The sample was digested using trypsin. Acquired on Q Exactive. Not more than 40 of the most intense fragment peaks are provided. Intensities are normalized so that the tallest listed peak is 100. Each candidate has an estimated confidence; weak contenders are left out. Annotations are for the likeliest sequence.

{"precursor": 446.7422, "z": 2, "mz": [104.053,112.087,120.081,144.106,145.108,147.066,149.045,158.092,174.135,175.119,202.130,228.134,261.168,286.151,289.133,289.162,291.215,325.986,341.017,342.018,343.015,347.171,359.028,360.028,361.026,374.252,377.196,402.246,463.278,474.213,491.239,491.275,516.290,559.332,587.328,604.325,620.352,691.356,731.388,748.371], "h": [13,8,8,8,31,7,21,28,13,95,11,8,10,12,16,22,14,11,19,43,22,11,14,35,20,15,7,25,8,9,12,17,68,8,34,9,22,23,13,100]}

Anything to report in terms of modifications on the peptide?
Modified: yes (an iTRAQ 4-plex tag on the N-terminus).

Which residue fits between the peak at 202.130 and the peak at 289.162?
The observed gap, 87.032, agrees with the residue mass of serine (S), 87.032.

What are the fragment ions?
104.053 [imm M]; 112.087 [imm R-NH3]; 145.108 [whole tag]; 158.092 [y1-NH3+]; 174.135 [a1+]; 175.119 [y1+]; 202.130 [b1+]; 228.134 [int(IN)]; 261.168 [a2+]; 289.133 [y2-NH3+]; 289.162 [b2+]; 374.252 [a3+]; 377.196 [y3+]; 402.246 [b3+]; 474.213 [y4-NH3+]; 491.239 [y4+]; 516.290 [b4+]; 559.332 [a5+]; 587.328 [b5+]; 604.325 [y5+]; 691.356 [y6+]

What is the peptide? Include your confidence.
[iTRAQ4plex]-GSINAMR
ID confidence: 0.99

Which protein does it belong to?
Glutathione S-transferase kappa 1 (Gstk1, Q9DCM2), residues 95 to 101.

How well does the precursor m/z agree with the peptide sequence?
Using the theoretical m/z of 446.7432, one obtains an error of -2.2 ppm.